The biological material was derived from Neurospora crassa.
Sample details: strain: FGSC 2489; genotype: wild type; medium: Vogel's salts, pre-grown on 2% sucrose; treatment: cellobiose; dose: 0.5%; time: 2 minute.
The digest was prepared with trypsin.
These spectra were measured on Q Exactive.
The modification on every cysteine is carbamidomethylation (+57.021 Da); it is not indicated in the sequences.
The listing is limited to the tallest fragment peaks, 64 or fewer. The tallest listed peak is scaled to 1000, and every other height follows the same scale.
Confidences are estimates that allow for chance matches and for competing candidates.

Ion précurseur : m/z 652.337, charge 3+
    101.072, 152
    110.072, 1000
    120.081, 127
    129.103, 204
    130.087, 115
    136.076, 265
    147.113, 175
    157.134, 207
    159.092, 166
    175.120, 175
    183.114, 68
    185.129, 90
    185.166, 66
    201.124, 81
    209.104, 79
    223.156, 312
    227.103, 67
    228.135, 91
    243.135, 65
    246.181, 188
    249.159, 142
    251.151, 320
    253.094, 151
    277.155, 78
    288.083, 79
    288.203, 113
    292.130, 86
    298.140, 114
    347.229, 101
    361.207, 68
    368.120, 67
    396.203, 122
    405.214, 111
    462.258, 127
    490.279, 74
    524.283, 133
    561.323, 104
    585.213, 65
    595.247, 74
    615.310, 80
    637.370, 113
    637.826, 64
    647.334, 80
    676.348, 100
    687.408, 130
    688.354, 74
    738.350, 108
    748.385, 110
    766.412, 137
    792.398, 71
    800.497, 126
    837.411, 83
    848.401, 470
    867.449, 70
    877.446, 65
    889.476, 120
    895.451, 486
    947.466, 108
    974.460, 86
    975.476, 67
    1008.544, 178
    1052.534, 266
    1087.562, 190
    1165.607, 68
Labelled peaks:
- y1 +K, 147.113
- y2 +V, 246.181
- y3 +T, 347.229
- y4 +D, 462.258
- y5 +V, 561.323
- y6 +D, 676.348
- y8 +GD, 848.401
- y9 +V, 947.466
- b2 +AL, 185.129
- b5 +TTH, 524.283
- b6 +L, 637.370
- b7 +E, 766.412
- b8 +E, 895.451
- b9 +L, 1008.544
- y1-H2O, 129.103
- y1-NH3, 130.087
- b8-H2O, 877.446
- a2, 157.134
- TV-H2O internal, 183.114
- TV internal, 201.124
- HL-CO internal, 223.156
- LE internal, 243.135
- HL internal, 251.151
- GDD internal, 288.083
- imm(H), 110.072
Candidates, best first: {"ALTTHLEELVGDDVDTVK": "99%"}
Chemical formula: C84H139N21O32 | Monoisotopic mass: 1953.9895 Da | Matched intensity: 54% | Bonds covered: 13 of 17 | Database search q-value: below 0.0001 | Taxon: Neurospora crassa | Observed mass: 1953.989 Da